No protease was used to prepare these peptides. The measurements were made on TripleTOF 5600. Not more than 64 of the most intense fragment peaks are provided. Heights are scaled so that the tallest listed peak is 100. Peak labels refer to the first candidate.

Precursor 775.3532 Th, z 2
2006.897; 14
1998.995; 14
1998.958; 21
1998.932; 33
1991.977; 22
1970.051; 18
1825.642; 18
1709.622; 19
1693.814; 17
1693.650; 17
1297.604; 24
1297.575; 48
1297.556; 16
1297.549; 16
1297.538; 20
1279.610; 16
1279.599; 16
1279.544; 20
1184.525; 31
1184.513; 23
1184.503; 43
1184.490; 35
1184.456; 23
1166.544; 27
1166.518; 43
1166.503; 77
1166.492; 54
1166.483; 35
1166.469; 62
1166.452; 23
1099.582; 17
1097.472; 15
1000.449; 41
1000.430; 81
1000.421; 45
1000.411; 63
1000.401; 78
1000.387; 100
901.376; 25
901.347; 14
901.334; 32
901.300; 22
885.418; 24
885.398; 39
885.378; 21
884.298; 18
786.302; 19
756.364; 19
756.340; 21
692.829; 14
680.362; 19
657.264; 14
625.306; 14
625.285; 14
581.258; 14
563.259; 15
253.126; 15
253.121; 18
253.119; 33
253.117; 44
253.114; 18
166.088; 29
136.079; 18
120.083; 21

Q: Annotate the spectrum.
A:
y1 +F 166.088
y2 +S 253.119
b6 625.285
b7 +M 756.340
b8 +E 885.378
b9 +D 1000.401
b10 +P 1097.472
b11 +S 1184.490
b12 +I 1297.575
b11-H2O 1166.483
b12-H2O 1279.544
internal-PQENGM 657.264
immonium F 120.083

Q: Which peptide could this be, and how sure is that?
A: VPQENGMEDPSISF
ID confidence: secure, 99%

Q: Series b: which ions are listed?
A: b6, b7, b8, b9, b10, b11 and b12.

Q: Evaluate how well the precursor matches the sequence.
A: Calculated m/z 775.3456 implies an error of +9.8 ppm.

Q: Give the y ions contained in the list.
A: y1 and y2.

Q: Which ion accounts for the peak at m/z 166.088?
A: The ion observed at m/z 166.088 is y1. It represents the last residue (F), charge 1+.